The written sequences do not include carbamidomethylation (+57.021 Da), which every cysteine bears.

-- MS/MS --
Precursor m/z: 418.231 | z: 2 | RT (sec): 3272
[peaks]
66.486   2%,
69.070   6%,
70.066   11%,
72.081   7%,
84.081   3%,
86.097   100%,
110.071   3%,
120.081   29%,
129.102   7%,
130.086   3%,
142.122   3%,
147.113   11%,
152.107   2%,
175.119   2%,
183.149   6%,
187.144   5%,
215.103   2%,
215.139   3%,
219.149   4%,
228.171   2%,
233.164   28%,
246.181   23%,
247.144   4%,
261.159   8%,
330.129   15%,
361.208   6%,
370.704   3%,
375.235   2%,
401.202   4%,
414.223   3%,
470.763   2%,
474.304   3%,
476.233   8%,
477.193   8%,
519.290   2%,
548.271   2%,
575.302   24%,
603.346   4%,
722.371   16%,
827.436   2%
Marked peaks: {"y_1 +K": 147.113, "y_2 +V": 246.181, "y_3 +D": 361.208, "y_4 +D": 476.233, "y_5 +V": 575.302, "y_6 +F": 722.371, "b_2 +IF": 261.159, "y_1-18": 129.102, "y_1-17": 130.086, "y_2-18": 228.171, "a_2": 233.164, "int(VD)": 215.103, "int(FV-28)": 219.149, "int(FV)": 247.144, "int(VDD)": 330.129, "imm. V": 72.081, "imm. K-17": 84.081, "imm. L/I": 86.097, "imm. F": 120.081}
Interpretation: IFVDDVK (prob. 99%)
Formula: C39H62N8O12 | Calculated mass: 834.4487 Da | Intensity explained: 79% | Backbone bonds with an ion: 6 of 6 | Protein: Secernin-1 (Scrn1, Q9CZC8) | Location: 309-315 | Taxon: Mus musculus | Measured neutral mass: 834.447 Da | Specificity: one end was not made by the enzyme

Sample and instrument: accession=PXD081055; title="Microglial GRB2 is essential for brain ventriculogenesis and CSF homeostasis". Source species: Mus musculus. Proteolytic enzyme: trypsin. Setup: Q Exactive Plus, HCD.